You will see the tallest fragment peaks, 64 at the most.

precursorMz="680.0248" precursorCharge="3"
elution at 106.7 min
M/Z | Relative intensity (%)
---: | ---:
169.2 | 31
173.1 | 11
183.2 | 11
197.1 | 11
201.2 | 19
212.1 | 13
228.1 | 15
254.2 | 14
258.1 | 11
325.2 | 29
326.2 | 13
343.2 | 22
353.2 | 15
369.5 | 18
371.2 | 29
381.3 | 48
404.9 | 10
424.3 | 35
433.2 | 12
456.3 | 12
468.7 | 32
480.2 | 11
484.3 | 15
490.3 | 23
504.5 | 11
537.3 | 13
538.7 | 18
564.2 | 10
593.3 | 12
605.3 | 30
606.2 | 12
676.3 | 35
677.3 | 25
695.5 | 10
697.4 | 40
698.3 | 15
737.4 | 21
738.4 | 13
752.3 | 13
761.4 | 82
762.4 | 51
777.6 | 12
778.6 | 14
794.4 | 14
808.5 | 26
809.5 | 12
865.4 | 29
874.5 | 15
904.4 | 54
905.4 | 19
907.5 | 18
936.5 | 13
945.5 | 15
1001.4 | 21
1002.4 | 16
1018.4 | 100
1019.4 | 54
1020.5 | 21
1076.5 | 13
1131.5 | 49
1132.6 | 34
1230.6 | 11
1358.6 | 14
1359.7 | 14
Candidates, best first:
- ISLGLPVGAVINC(nem)ADNTGAK (99%)
Modifications: N-ethylmaleimide on C13
Elemental formula: C88H148N24O29S
Mass error: -1.9 ppm
Protein: Large ribosomal subunit protein uL14 (RPL23, P62829)
Position in protein: 16-35
Taxon: Homo sapiens
Neutral mass: 2037.053 Da
Peak identities: 173.1 (a2), 183.2 (b2-H2O), 201.2 (b2), 343.2 (a4), 353.2 (b4-H2O), 371.2 (b4), 456.3 (a5), 484.3 (b5), 490.3 (y5), 605.3 (y6), 606.2 (y6 13C), 676.3 (y7), 737.4 (b8), 808.5 (b9), 809.5 (b9 13C), 904.4 (y8), 905.4 (y8 13C), 907.5 (b10), 1001.4 (y9-NH3), 1002.4 (y9-NH3 13C), 1018.4 (y9), 1019.4 (y9 13C), 1131.5 (y10), 1132.6 (y10 13C), 1230.6 (y11), 1358.6 (y13), 1359.7 (y13 13C)

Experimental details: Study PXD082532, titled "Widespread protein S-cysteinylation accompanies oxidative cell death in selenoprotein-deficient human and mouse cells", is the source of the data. The study's record names Homo sapiens and Mus musculus. Recorded for this sample: extract: in-gel tryptic digest. Digestion of the proteins employed trypsin. Recorded with HCD fragmentation (instrument: Orbitrap Fusion Lumos). MS2 resolution: low (0.5 m/z tolerance).